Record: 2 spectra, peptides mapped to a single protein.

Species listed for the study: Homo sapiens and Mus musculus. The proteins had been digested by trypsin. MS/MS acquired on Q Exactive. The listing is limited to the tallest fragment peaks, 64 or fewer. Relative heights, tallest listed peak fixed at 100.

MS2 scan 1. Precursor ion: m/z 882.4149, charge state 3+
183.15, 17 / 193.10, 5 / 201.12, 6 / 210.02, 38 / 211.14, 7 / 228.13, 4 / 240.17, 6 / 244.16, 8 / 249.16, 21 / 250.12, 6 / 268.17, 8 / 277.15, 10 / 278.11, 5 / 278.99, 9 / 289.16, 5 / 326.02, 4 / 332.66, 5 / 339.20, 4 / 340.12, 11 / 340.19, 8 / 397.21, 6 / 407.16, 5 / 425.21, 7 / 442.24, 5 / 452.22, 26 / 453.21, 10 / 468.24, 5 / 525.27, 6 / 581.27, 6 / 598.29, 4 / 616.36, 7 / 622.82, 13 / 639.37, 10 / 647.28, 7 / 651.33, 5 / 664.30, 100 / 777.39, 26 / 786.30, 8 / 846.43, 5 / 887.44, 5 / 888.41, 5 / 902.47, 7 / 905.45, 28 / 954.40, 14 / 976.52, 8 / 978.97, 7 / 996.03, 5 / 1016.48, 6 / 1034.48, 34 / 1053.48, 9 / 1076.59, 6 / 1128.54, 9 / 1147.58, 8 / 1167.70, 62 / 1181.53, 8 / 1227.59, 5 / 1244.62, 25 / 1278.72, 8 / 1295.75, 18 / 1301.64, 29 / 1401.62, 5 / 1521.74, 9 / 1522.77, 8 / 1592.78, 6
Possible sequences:
#1 YIYDQCPAVAGYGPIEQLPDYNR (prob. 0.99)
Peak identities: int(PI-CO) at 183.15; int(PI) at 211.14; int(VAG) at 228.13; a_2 at 249.16; int(YN-CO) at 250.12; int(PAV) at 268.17; b_2 at 277.15; int(YN) at 278.11; y_2 at 289.16; y_5++ at 332.66; int(QLP) at 339.20; int(PIE) at 340.19; int(GPIE) at 397.21; int(YDQ) at 407.16; y_3 at 452.22; int(PIEQ) at 468.24; y_10++ at 622.82; y_5-NH3 at 647.28; y_11++ at 651.33; y_5 at 664.30; y_6 at 777.39; b_6 at 786.30; y_15++ at 846.43; y_7-H2O at 887.44; y_7-NH3 at 888.41; y_7 at 905.45; b_8 at 954.40; y_8-H2O at 1016.48; y_8 at 1034.48; b_9 at 1053.48; y_9 at 1147.58; b_11 at 1181.53; y_10-NH3 at 1227.59; y_10 at 1244.62; y_11 at 1301.64; b_13 at 1401.62; y_13 at 1521.74; y_14 at 1592.78

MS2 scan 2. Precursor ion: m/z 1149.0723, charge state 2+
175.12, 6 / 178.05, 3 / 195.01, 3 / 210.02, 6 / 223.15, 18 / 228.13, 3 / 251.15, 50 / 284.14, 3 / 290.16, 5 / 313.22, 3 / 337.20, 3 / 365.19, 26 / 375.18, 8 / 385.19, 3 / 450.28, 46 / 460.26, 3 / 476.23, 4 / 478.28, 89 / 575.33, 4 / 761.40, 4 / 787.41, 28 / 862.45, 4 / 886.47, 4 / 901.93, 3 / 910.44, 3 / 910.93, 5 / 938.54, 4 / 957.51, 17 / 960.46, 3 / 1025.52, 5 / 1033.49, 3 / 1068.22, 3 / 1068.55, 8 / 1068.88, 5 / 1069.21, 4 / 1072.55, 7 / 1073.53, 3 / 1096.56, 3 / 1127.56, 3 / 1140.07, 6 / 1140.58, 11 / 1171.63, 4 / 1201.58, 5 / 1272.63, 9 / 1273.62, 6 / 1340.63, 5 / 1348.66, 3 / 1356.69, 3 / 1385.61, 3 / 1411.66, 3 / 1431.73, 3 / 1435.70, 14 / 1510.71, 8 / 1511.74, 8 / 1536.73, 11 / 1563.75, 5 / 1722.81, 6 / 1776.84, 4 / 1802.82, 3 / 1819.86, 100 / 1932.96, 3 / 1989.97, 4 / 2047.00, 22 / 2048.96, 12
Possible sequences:
#1 HLGGIPWTYAEDAVPTLTPCR (prob. 0.99)
Peak identities: y_1 at 175.12; a_2 at 223.15; int(LGG) at 228.13; b_2 at 251.15; int(PW) at 284.14; b_3-H2O at 290.16; a_4 at 337.20; b_4 at 365.19; y_3 at 375.18; int(PWT) at 385.19; a_5 at 450.28; b_5-H2O at 460.26; y_4 at 476.23; b_5 at 478.28; b_6 at 575.33; b_7 at 761.40; y_7 at 787.41; b_8 at 862.45; y_8 at 886.47; y_16-NH3++ at 901.93; y_16++ at 910.44; y_9 at 957.51; b_9 at 1025.52; y_10 at 1072.55; b_10 at 1096.56; prec-H2O++ at 1140.07; prec-H2O++ 13C at 1140.58; y_11 at 1201.58; y_12 at 1272.63; b_12 at 1340.63; b_13 at 1411.66; y_13 at 1435.70; b_14 at 1510.71; y_14 at 1536.73; y_15 at 1722.81; y_16-NH3 at 1802.82; y_16 at 1819.86; y_17 at 1932.96; y_18 at 1989.97; y_19 at 2047.00

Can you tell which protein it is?
Cytochrome b-c1 complex subunit 1, mitochondrial (UQCRC1, P31930, Homo sapiens).

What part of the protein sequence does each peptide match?
HLGGIPWTYAEDAVPTLTPCR (249-269), YIYDQCPAVAGYGPIEQLPDYNR (448-470).

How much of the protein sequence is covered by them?
44 of 480 residues covered (9%).